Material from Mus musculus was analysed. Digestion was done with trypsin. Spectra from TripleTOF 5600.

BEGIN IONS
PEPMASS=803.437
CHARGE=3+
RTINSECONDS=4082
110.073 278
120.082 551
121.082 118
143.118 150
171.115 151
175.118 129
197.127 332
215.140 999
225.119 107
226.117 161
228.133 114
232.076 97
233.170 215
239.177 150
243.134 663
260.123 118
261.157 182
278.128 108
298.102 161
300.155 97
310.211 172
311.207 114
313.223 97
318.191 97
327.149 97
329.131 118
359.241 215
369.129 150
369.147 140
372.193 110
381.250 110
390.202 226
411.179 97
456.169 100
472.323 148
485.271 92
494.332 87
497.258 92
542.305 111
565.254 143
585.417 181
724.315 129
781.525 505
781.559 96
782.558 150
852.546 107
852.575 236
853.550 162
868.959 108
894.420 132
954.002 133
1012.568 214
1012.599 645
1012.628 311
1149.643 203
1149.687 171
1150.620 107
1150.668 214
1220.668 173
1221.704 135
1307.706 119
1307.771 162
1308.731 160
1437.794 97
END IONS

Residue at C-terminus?
Arginine (R).

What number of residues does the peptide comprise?
The peptide is 22 residues long.

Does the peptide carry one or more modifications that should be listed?
Yes; carbamidomethylation on C14.

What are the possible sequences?
  ELFLGLGLEESAHC[+57.0215]APVLLALR 0.99

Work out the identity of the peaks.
[(110.073, "H immonium"), (120.082, "F immonium"), (175.118, "y1"), (197.127, "internal PV"), (215.140, "a2"), (225.119, "b2-H2O"), (228.133, "internal GLG"), (232.076, "internal C[+57.0215]A"), (243.134, "b2"), (300.155, "internal GLE"), (310.211, "internal PVL"), (359.241, "y3"), (372.193, "b3-H2O"), (381.250, "internal APVL"), (390.202, "b3"), (472.323, "y4"), (485.271, "b4-H2O"), (494.332, "internal PVLLA"), (542.305, "b5-H2O"), (585.417, "y5"), (781.525, "y7"), (852.575, "y8"), (1012.599, "y9"), (1149.643, "y10"), (1307.706, "y12")]

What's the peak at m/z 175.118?
The signal at m/z 175.118 corresponds to y1, namely the last residue (R), charge 1+.

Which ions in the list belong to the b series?
b2 and b3.